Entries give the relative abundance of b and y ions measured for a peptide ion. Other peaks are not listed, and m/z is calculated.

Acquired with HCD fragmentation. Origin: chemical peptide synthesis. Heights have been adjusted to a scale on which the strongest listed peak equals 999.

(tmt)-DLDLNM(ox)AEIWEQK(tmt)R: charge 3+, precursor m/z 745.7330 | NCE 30
175.119	480	y1
266.692	50	y2^2
330.721	569	y3^2
345.197	569	b1
395.243	70	y4^2
458.281	160	b2
488.282	160	y5^2
532.377	30	y2
544.824	789	y6^2
573.308	999	b3
609.346	80	y7^2
644.864	230	y8^2
660.435	80	y3
686.392	350	b4
775.403	40	y10^2
789.478	100	y4
800.435	679	b5
831.945	310	y11^2
889.459	60	y12^2
946.001	60	y13^2
947.471	60	b6
975.557	170	y5
1018.508	30	b7
1031.040	120	b13^2
1088.641	80	y6
1147.550	120	b8
1217.684	40	y7
1260.634	40	b9
1288.721	30	y8

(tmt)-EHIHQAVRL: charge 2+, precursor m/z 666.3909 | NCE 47
288.203	70	y2
359.213	779	b1
373.711	230	b4^2
387.271	40	y3
437.740	220	b5^2
458.309	80	y4
496.272	999	b2
586.367	110	y5
609.356	549	b3
723.426	250	y6
746.415	130	b4
836.510	80	y7
874.473	40	b5
973.569	80	y8

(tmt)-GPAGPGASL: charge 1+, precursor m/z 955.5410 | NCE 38
219.134	40	y2
287.192	759	b1
290.171	10	y3
384.244	210	b2
444.245	270	y5
455.282	889	b3
501.267	130	y6
512.303	999	b4
572.304	20	y7
609.356	50	b5
666.377	380	b6
669.357	150	y8
737.414	280	b7
824.446	140	b8

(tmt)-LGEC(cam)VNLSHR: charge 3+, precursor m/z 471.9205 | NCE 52
156.593	60	y2^2
175.119	999	y1
200.109	20	y3^2
312.178	180	y2
343.254	689	b1
399.210	270	y3
400.276	989	b2
512.294	100	y4
529.318	719	b3
626.337	80	y5
689.349	110	b4

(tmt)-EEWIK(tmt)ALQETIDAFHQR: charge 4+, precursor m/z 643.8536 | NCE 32
175.119	110	y1
220.622	120	y3^2
294.156	80	y4^2
303.178	140	y2
329.675	80	y5^2
359.213	50	b1
387.188	90	y6^2
440.236	260	y3
443.730	50	y7^2
488.255	120	b2
494.254	20	y8^2
572.842	909	b5^2
587.305	270	y4
608.361	999	b6^2
658.342	519	y5
664.903	779	b7^2
674.335	280	b3
728.932	480	b8^2
773.369	949	y6
787.419	50	b4
793.453	500	b9^2
843.977	300	b10^2
886.453	290	y7
893.494	20	y13^2
900.519	30	b11^2
950.036	20	y14^2
958.032	180	b12^2
987.501	210	y8
993.551	50	b13^2
1067.085	10	b14^2
1116.543	150	y9
1144.677	20	b5
1244.602	60	y10
1328.798	10	b7
1357.686	20	y11
1428.723	10	y12

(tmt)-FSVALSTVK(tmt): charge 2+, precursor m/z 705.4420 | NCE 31
376.276	999	y1
377.239	619	b1
464.271	549	b2
475.344	290	y2
563.339	709	b3
576.392	370	y3
634.376	839	b4
663.424	889	y4
747.460	649	b5
776.508	619	y5
834.492	310	b6
847.545	859	y6
935.540	240	b7
946.613	310	y7
1033.646	679	y8

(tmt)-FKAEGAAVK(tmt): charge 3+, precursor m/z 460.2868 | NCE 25
238.176	50	y2^2
253.170	30	b2^2
273.694	50	y3^2
288.689	70	b3^2
309.213	10	y4^2
353.210	60	b4^2
376.276	999	y1
381.721	70	b5^2
402.245	20	y6^2
417.240	160	b6^2
452.758	190	b7^2
475.344	919	y2
502.292	50	b8^2
505.334	360	b2
546.381	699	y3
576.371	260	b3
617.418	140	y4
674.440	410	y5
705.413	210	b4
762.435	90	b5
803.482	30	y6
833.472	110	b6
904.509	70	b7

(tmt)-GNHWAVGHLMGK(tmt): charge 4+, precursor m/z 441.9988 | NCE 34
269.650	110	b3^2
282.672	10	y3^2
287.192	40	b1
362.690	260	b4^2
363.524	90	b8^3
376.276	110	y1
398.209	340	b5^2
401.235	420	b2
407.744	100	y5^2
433.297	999	y2
436.255	90	y6^2
447.743	110	b6^2
476.254	290	b7^2
485.789	50	y7^2
521.307	120	y8^2
538.294	559	b3
544.783	180	b8^2
564.338	899	y3
614.347	40	y9^2
677.422	240	y4
724.373	40	b4
795.410	50	b5
814.481	10	y5
871.502	20	y6
894.478	50	b6
951.500	120	b7

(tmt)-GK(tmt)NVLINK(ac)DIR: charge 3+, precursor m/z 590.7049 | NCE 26
175.119	50	y1
288.203	999	y2
322.728	10	b2^2
379.750	30	b3^2
429.284	80	b4^2
485.826	110	b5^2
542.368	80	b6^2
599.390	40	b7^2
684.442	20	b8^2
687.378	10	y5
741.956	549	b9^2
742.462	719	y10^2
798.498	10	b10^2
800.462	20	y6
913.547	20	y7

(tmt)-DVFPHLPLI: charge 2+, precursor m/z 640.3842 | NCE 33
245.186	110	y2
342.239	669	y3
345.197	50	b1
413.226	999	b5^2
444.266	80	b2
455.323	80	y4
469.768	340	b6^2
518.295	80	b7^2
574.837	120	b8^2
591.334	430	b3
688.387	90	b4
825.446	450	b5
938.530	350	b6

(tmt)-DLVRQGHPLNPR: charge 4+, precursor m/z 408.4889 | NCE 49
136.589	10	y2^2
175.119	739	y1
272.172	440	y2
345.197	999	b1
357.229	310	b4^2
386.215	290	y3
421.258	80	b5^2
449.769	100	b6^2
458.281	549	b2
499.299	529	y4
518.298	30	b7^2
557.350	240	b3
596.352	140	y5
713.451	60	b4
898.531	20	b6